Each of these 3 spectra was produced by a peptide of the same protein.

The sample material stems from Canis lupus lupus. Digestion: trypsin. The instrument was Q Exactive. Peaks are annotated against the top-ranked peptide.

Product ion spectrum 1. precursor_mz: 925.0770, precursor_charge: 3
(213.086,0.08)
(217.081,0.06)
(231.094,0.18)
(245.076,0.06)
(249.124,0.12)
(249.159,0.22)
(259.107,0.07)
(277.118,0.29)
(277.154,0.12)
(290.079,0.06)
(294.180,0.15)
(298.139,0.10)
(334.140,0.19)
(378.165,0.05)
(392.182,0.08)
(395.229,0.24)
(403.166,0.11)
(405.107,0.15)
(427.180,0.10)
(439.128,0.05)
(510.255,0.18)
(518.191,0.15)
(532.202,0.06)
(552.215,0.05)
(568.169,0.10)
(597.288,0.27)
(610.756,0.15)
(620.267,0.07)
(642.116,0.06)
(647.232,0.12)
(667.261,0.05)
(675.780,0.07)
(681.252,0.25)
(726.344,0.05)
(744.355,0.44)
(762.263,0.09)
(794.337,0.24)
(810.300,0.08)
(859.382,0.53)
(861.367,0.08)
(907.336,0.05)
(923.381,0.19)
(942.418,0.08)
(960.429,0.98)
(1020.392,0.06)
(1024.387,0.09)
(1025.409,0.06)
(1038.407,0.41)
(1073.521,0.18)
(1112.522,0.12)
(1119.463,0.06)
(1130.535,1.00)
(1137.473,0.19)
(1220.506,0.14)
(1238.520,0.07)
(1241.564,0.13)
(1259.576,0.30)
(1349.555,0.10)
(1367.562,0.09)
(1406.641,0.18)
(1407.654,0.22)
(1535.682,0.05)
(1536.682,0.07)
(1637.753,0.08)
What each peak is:
- y2 +FK, 294.180
- y3 +T, 395.229
- y4 +D, 510.255
- y5 +S, 597.288
- y6 +F, 744.355
- y7 +D, 859.382
- y8 +T, 960.429
- y9 +L, 1073.521
- y10 +G, 1130.535
- y11 +E, 1259.576
- y12 +F, 1406.641
- y13 +E, 1535.682
- b2 +IY, 277.154
- b3 +D, 392.182
- b4 +C[Carbamidomethyl], 552.215
- b5 +E, 681.252
- b6 +L, 794.337
- b7 +E, 923.381
- b8 +D, 1038.407
- b9 +V, 1137.473
- b10 +T, 1238.520
- b11 +E, 1367.562
- y6-H2O, 726.344
- y8-H2O, 942.418
- y10-H2O, 1112.522
- y11-H2O, 1241.564
- b8-H2O, 1020.392
- b9-H2O, 1119.463
- b10-H2O, 1220.506
- b11-H2O, 1349.555
- a2, 249.159
- int. TD, 217.081
- int. ED, 245.076
- int. TF, 249.124
- int. EF-H2O, 259.107
- int. EF, 277.118
- int. C[Carbamidomethyl]E, 290.079
- int. FEG, 334.140
- int. TEF, 378.165
- int. C[Carbamidomethyl]EL, 403.166
- int. DC[Carbamidomethyl]E, 405.107
- int. YDC[Carbamidomethyl], 439.128
- int. DC[Carbamidomethyl]EL, 518.191
- int. C[Carbamidomethyl]ELE, 532.202
- int. YDC[Carbamidomethyl]E, 568.169
- y12 M+1, 1407.654
- y13 M+1, 1536.682
Best match: IYDC[Carbamidomethyl]ELEDVTEFEGLTDFSDTFK
Confidence in the match: 99%
Close rivals: n/a

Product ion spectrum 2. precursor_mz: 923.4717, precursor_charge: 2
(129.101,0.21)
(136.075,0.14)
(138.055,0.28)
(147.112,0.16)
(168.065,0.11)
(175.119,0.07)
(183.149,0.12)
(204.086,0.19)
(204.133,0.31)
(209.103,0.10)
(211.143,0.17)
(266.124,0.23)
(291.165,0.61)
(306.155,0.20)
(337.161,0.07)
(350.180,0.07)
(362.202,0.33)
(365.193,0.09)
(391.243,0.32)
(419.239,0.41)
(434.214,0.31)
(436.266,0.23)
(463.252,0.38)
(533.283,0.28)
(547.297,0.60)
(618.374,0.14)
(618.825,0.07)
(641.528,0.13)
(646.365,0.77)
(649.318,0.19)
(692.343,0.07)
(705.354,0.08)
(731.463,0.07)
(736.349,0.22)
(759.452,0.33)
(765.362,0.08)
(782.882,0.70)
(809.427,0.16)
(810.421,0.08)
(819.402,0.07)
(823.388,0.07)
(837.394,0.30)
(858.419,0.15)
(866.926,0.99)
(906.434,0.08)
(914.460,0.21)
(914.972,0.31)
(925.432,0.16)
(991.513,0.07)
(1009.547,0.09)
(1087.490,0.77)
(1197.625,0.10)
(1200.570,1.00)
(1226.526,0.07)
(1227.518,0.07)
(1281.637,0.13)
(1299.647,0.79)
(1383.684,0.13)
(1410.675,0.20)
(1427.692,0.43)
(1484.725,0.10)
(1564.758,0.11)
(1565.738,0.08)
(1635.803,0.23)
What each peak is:
- y1 +K, 147.112
- y2 +G, 204.133
- y3 +S, 291.165
- y4 +A, 362.202
- y5 +T, 463.252
- y7 +GE, 649.318
- y8 +S, 736.349
- y9 +T, 837.394
- y11 +YS, 1087.490
- y12 +L, 1200.570
- y13 +V, 1299.647
- y14 +Q, 1427.692
- y15 +H, 1564.758
- y15^2+, 782.882
- y16 +A, 1635.803
- y17^2+ +P, 866.926
- b2 +IP, 211.143
- b4 +AH, 419.239
- b5 +Q, 547.297
- b6 +V, 646.365
- b7 +L, 759.452
- b9 +YS, 1009.547
- b11 +TS, 1197.625
- b13 +GE, 1383.684
- b13^2+, 692.343
- b14 +T, 1484.725
- y1-H2O, 129.101
- y13-H2O, 1281.637
- y14-NH3, 1410.675
- y14-H2O^2+, 705.354
- y17-NH3^2+, 858.419
- b12-H2O^2+, 618.825
- a2, 183.149
- a4, 391.243
- a6, 618.374
- precursor-H2O^2+, 914.460
- int. AH, 209.103
- int. HQ, 266.124
- int. PAH, 306.155
- int. AHQ, 337.161
- int. HQV, 365.193
- int. PAHQ, 434.214
- int. PAHQV, 533.283
- immonium Y, 136.075
Best match: IPAHQVLYSTSGETASGK
Confidence in the match: 99%
Close rivals: n/a

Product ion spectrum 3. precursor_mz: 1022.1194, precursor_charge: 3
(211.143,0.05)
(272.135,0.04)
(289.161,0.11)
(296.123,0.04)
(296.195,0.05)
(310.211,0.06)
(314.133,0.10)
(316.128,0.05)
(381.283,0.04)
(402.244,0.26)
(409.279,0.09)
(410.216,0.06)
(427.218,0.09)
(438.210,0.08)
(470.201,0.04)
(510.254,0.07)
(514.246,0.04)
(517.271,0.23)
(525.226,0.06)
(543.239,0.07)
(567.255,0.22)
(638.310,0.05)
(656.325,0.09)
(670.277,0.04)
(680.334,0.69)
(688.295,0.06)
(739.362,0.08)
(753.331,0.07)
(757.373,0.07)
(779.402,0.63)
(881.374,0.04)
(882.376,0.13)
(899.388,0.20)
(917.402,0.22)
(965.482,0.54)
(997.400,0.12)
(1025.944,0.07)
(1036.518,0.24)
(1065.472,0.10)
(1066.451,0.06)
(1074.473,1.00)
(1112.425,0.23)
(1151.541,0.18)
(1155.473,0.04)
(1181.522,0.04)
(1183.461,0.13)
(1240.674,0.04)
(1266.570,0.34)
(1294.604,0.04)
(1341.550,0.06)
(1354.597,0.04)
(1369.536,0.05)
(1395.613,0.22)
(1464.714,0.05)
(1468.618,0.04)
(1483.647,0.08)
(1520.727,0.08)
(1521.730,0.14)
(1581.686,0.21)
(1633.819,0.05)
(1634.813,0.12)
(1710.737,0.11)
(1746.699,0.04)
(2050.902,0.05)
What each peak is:
- y2 +NR, 289.161
- y3 +I, 402.244
- y4 +D, 517.271
- y5 +Y, 680.334
- y6 +V, 779.402
- y7 +W, 965.482
- y8 +A, 1036.518
- y9 +D, 1151.541
- y10 +D, 1266.570
- y11 +E, 1395.613
- y12 +W, 1581.686
- y13 +E, 1710.737
- y16 +PGW, 2050.902
- y16^2+, 1025.944
- y17^2+ +P, 1074.473
- b6, 543.239
- b7 +L, 656.325
- b8 +T, 757.373
- b9 +C[Carbamidomethyl], 917.402
- b13, 1354.597
- b14 +E, 1483.647
- y2-NH3, 272.135
- y8-NH3^2+, 510.254
- y17-H2O^2+, 1065.472
- b6-H2O, 525.226
- b7-H2O, 638.310
- b8-H2O, 739.362
- b9-H2O, 899.388
- int. PSE-H2O, 296.123
- int. PSE, 314.133
- int. WE, 316.128
- int. PSEL, 427.218
- int. PPGW, 438.210
- int. PGWE, 470.201
- int. PPGWE, 567.255
- int. PSELTC[Carbamidomethyl], 688.295
- int. PPGWEW, 753.331
Best match: AASPSELTC[Carbamidomethyl]PPGWEWEDDAWVYDINR
Confidence in the match: 99%
Close rivals: n/a

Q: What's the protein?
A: Myoferlin (MYOF, A0A8C0N0J5).